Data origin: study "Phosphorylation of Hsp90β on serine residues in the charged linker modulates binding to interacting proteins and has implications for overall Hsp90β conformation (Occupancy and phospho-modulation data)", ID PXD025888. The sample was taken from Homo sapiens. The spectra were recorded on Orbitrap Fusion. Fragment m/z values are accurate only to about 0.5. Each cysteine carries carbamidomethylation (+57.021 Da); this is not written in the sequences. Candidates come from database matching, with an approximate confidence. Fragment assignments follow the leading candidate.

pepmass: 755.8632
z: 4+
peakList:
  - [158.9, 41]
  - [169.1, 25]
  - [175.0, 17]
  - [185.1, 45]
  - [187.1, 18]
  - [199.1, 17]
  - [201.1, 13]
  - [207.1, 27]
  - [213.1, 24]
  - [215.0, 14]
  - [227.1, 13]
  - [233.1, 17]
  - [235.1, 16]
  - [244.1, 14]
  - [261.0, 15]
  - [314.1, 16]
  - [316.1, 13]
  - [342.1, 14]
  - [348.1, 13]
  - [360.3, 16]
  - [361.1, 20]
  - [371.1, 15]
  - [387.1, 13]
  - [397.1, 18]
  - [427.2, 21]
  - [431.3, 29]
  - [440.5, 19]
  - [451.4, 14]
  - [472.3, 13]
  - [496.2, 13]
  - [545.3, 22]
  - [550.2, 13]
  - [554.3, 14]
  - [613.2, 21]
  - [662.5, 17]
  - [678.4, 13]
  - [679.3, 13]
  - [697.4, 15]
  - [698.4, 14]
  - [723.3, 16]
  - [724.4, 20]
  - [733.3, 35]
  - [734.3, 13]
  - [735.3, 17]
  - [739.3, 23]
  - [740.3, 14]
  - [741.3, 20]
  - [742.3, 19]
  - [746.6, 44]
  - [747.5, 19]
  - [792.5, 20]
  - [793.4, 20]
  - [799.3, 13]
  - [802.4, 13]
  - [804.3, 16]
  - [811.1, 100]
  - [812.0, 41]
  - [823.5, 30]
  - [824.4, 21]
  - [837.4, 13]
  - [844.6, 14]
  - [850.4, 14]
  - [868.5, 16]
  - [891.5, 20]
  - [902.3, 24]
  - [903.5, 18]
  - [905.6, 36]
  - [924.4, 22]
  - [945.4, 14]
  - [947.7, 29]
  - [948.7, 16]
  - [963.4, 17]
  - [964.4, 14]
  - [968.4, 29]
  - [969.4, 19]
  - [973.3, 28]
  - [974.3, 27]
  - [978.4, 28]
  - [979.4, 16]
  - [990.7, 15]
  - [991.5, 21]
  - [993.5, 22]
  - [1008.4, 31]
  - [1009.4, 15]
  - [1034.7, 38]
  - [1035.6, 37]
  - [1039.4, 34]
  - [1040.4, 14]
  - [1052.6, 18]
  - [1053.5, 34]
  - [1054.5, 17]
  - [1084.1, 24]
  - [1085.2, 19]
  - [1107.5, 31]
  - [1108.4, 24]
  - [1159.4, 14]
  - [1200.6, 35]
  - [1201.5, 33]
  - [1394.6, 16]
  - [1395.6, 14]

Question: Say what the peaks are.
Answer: y1 +R[Label:13C(6)15N(4)] at 185.1, y2 +E at 314.1, y3 +I at 427.2, y4 +W at 613.2, y6 +PI at 823.5, y7 +T at 924.4, y8 +E at 1053.5, y9 +F at 1200.6, y11 +GH at 1394.6, y13²⁺ +PE at 811.1, y14²⁺ +D at 868.5, y16²⁺ +SA at 947.7, y18²⁺ +SS at 1034.7, y19²⁺ +V at 1084.1, b2 +FS at 235.1, b7 at 741.3, a2 at 207.1, b7-H2O or y19³⁺ at 723.3, immonium W at 158.9, y6 M+1 at 824.4, y8 M+1 at 1054.5, y9 M+1 at 1201.5, y11 M+1 at 1395.6

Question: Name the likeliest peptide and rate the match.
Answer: FSFSGNTLVSSSADPEGHFETPIWIER[Label:13C(6)15N(4)] (confidence 0.99)

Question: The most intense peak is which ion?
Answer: Peak at m/z 811.1, assigned y13²⁺: the last 13 residues (PEGHFETPIWIER), charge 2+.